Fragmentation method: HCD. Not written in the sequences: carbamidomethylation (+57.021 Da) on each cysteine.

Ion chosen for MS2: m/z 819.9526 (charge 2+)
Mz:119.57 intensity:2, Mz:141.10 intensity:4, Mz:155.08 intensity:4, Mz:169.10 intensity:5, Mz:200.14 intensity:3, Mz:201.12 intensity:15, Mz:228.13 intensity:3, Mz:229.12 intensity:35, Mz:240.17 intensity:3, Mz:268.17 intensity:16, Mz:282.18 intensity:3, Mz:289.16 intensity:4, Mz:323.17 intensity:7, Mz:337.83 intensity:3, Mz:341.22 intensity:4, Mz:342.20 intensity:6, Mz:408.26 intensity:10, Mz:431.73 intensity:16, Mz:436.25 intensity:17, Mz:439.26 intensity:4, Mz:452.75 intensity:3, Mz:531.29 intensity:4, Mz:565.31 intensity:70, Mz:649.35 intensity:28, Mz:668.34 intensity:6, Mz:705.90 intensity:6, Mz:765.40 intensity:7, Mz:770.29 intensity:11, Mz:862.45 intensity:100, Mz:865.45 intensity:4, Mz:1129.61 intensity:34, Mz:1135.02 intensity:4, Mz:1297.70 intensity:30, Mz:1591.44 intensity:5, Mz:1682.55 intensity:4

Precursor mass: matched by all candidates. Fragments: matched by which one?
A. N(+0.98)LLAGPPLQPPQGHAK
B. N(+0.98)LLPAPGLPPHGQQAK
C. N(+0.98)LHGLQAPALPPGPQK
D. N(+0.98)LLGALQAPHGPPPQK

B, namely N(+0.98)LLPAPGLPPHGQQAK.

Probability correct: 0.99
Peak labels:
141.10 int. PA-CO
155.08 int. PG
169.10 int. PA
200.14 y2-H2O
201.12 a2
229.12 b2
268.17 int. PGL
282.18 int. LPA
323.17 int. PAPG
342.20 b3
431.73 y8²⁺
436.25 int. PAPGL
439.26 b4
531.29 y5
565.31 y11²⁺
649.35 y13²⁺
705.90 y14²⁺
765.40 y7
862.45 y8
1129.61 y11
1297.70 y13